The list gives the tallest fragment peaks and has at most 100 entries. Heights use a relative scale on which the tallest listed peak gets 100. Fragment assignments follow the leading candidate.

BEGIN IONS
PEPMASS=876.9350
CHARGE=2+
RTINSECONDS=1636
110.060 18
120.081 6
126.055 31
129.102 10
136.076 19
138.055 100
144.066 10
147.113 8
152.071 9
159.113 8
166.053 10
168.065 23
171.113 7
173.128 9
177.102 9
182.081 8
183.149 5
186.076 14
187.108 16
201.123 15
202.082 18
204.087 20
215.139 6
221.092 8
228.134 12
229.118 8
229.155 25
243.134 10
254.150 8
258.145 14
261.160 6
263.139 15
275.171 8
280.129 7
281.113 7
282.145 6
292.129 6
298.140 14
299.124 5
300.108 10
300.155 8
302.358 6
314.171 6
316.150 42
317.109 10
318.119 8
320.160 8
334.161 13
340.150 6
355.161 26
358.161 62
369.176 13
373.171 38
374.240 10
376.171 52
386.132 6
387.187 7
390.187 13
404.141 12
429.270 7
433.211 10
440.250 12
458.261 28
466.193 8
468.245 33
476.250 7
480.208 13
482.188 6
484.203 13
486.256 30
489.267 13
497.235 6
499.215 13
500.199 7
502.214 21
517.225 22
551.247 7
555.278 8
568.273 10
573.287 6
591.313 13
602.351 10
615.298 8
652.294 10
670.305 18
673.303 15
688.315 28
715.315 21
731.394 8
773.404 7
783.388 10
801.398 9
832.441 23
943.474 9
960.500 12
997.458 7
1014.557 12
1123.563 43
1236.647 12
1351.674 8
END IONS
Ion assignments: [(129.10, "y1-H2O+"), (136.08, "imm Y"), (147.11, "y1+"), (173.13, "a2+"), (201.12, "b2+"), (258.15, "y2-NH3+"), (275.17, "y2+"), (298.14, "b3-NH3+"), (374.24, "y3+"), (489.27, "y4+"), (499.22, "b5-H2O+"), (500.20, "b5-NH3+"), (517.23, "b5+"), (602.35, "y5+"), (731.39, "y6+"), (832.44, "y7+"), (943.47, "y8-NH3+"), (960.50, "y8+"), (1123.56, "y9+"), (1236.65, "y10+"), (1351.67, "y11+")]
Rank 1: ISNSDIYQTELDVQK (99%)
PTMs: none
Theoretical neutral mass: 1751.8578 Da
Mass error: -1.3 ppm
Intensity explained: 20%
Cleavages seen: 12 of 14
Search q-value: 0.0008
Protein match: Flagella basal body P-ring formation protein FlgA (flgA, A0A131L5M0)
Location: 123-137
Precursor neutral mass: 1751.855 Da
Residues whose order the peaks leave open: I1-S2, N3-S4

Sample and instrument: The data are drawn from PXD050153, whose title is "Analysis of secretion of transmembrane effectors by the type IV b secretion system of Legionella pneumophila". The sample under study is from Legionella pneumophila. The enzyme used for digestion was trypsin. The mass spectrometer used was Q Exactive, with HCD as the fragmentation method.